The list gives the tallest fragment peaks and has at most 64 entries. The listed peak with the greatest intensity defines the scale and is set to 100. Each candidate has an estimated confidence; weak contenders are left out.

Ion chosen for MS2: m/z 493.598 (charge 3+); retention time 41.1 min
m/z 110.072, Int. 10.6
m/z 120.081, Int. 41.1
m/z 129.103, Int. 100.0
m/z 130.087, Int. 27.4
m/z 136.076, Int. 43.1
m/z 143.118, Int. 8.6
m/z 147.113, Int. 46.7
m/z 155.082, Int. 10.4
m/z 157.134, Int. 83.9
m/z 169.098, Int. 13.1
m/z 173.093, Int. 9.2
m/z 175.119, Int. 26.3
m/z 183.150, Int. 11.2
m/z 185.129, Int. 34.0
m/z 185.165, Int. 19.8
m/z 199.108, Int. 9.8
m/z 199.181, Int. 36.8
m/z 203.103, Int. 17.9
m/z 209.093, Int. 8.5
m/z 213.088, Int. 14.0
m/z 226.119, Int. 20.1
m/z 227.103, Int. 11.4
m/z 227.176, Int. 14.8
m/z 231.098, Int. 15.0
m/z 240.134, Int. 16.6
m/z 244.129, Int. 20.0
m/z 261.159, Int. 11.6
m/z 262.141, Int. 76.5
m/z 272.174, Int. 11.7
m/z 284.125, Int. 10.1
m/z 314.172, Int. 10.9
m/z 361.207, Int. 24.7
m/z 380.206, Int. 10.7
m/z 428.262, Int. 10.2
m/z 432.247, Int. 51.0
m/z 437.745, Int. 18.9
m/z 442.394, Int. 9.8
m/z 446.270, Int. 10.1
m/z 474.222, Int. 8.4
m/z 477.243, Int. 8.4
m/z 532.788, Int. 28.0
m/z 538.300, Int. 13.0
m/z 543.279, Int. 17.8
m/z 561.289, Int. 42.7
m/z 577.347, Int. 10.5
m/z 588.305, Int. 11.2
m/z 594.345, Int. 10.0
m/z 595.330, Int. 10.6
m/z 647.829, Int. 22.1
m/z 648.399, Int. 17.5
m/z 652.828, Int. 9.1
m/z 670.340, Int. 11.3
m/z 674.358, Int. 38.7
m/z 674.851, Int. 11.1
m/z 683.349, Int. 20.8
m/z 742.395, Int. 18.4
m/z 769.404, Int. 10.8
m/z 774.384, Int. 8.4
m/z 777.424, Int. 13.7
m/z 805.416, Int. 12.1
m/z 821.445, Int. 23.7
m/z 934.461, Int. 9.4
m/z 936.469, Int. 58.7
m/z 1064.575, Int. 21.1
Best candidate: IATEKDFLEAVN(deam)K
Match confidence: confident
Other contenders: none
Bonds covered: 11 of 12 | Taxon: Homo sapiens | Measured neutral mass: 1477.772 Da | Residues the ladder does not order: T3-E4
Identified fragments:
- 147.113: y1
- 262.141: y2
- 361.207: y3
- 432.247: y4
- 561.289: y5
- 821.445: y7
- 936.469: y8
- 1064.575: y9
- 532.788: y9^2+
- 647.829: y11^2+
- 683.349: y12^2+
- 185.129: b2
- 805.416: b7
- 129.103: y1-H2O
- 130.087: y1-NH3
- 244.129: y2-H2O
- 543.279: y5-H2O
- 588.305: y10-H2O^2+
- 157.134: a2
- 155.082: int(AT-H2O)
- 173.093: int(AT)
- 203.103: int(TE-CO)
- 213.088: int(TE-H2O)
- 231.098: int(TE)
- 261.159: int(FL)
- 314.172: int(LEA)
- 474.222: int(TEKD)
- 120.081: imm. F

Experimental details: The material is from Homo sapiens. Protease: trypsin. Fragment ions were generated by HCD.